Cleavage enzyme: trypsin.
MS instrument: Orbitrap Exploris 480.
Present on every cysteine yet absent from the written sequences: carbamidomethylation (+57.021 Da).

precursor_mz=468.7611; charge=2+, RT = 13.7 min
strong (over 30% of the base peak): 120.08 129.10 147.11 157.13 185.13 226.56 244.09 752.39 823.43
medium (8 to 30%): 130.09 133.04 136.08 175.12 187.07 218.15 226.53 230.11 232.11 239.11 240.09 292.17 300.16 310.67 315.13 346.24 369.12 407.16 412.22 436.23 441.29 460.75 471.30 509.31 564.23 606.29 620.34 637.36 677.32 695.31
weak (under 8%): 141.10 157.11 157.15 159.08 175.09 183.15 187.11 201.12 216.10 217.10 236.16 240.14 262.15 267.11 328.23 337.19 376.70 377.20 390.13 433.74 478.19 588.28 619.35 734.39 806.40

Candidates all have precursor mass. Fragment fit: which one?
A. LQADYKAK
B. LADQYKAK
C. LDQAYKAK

Answer: B
Compare the matched b and y ions: 6 for A, 11 for B and 6 for C.

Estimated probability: 99%
Peaks accounted for: 129.10 (y1-H2O), 130.09 (y1-NH3), 136.08 (imm(Y)), 147.11 (y1), 157.13 (a2), 159.08 (int AD-CO), 185.13 (b2), 187.07 (int AD), 201.12 (y2-NH3), 216.10 (int DQ-CO), 218.15 (y2), 244.09 (int DQ), 292.17 (int YK), 300.16 (b3), 310.67 (y5-NH3^2), 315.13 (int ADQ), 328.23 (y3-H2O), 346.24 (y3), 376.70 (y6^2), 407.16 (int DQY), 412.22 (y7^2), 478.19 (int ADQY), 509.31 (y4), 620.34 (y5-NH3), 637.36 (y5), 734.39 (y6-H2O), 752.39 (y6), 806.40 (y7-NH3), 823.43 (y7)